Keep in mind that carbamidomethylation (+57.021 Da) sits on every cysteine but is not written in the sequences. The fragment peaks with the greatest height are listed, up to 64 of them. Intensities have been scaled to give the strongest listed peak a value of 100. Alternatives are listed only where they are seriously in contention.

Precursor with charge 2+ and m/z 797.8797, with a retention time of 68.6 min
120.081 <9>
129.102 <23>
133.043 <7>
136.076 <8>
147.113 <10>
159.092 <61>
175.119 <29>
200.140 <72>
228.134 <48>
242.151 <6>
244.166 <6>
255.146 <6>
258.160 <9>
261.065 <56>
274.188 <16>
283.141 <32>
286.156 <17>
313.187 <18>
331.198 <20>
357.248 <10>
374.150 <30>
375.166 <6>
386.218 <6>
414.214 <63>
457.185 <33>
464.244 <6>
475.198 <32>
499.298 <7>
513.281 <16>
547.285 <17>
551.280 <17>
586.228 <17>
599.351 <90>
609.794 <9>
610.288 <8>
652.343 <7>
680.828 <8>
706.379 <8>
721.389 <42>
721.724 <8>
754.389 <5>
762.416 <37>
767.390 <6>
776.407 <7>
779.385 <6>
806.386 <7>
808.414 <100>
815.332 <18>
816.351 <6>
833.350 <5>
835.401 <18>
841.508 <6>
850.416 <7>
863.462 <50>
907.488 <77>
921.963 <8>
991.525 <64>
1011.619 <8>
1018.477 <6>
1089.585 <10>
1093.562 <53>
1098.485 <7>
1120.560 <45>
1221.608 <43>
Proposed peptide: (carb)-GCLTEQTYPEVVR, 0.99
Modifications: carbamylation on the N-terminus
Molecular formula: C67H107N19O24S
Calculated mass: 1593.7457 Da
Share of listed intensity explained: 39%
Cleavages seen: 9 of 12
From protein: Serine/threonine-protein phosphatase 2A 56 kDa regulatory subunit epsilon isoform (PPP2R5E, Q16537)
Residues: 105-117
Species: Homo sapiens
Order taken from the database: G1-C2, P9-V11
Matched peaks: [(599.35, "y5"), (991.53, "y8"), (261.07, "b2"), (863.46, "y7"), (1120.56, "y9"), (1221.61, "y10"), (762.42, "y6"), (457.19, "b4-H2O"), (475.20, "b4"), (374.15, "b3"), (175.12, "y1"), (815.33, "b7-H2O"), (586.23, "b5-H2O"), (274.19, "y2"), (136.08, "Imm-Y"), (133.04, "Imm-C(cam)"), (833.35, "b7")]

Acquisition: The analysed material came from Homo sapiens. The sample: strain: U2OS; treatment: hydroxyurea; time: 24 h; extract: His10-SUMO-2 conjugate purification (denaturing). Protease for the digest: trypsin. The fragmentation method was HCD.